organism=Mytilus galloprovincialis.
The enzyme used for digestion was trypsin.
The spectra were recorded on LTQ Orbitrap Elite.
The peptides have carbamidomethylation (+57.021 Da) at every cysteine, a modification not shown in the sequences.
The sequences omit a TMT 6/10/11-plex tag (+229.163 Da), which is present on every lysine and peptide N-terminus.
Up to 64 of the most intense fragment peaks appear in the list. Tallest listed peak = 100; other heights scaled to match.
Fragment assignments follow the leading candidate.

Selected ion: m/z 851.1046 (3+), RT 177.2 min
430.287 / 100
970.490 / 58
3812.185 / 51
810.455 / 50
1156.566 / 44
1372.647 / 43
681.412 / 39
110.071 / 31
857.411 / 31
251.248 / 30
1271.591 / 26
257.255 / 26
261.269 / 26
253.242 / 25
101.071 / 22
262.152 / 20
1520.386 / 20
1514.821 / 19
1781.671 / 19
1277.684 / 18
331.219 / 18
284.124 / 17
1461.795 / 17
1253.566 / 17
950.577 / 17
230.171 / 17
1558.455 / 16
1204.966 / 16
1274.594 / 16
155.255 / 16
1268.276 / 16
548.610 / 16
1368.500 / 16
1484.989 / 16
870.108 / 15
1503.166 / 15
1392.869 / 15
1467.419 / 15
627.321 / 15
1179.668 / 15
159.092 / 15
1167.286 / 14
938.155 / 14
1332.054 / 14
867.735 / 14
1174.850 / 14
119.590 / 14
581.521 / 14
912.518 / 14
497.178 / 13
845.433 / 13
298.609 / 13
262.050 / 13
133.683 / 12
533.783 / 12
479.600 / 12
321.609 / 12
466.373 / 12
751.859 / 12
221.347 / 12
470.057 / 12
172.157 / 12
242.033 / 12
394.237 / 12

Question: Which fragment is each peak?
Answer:
y2 +SR: 262.152
y5 +HVE: 627.321
y7 +TE: 857.411
y8 +L: 970.490
y9 +W: 1156.566
y10 +D: 1271.591
y11 +T: 1372.647
b1 +T: 331.219
b2 +V: 430.287
b5 +PPG: 681.412
b6 +E: 810.455
b9 +QQL: 1179.668
parent-NH3^3: 845.433
internal-PGE: 284.124
Q immonium: 101.071
H immonium: 110.071
W immonium: 159.092
tag ion: 230.171

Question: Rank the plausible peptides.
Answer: TVPPGEQQLTDWLTEHVESR (confidence 99%)

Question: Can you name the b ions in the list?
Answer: b1, b2, b5, b6 and b9.

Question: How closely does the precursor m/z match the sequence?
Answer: The error is +0.1 ppm, given a calculated m/z of 851.1045.

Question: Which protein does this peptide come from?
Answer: H15 domain-containing protein (MGAL_10B093804, A0A8B6DHD7), residues 68 to 87.

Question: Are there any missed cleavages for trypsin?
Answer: No site was missed.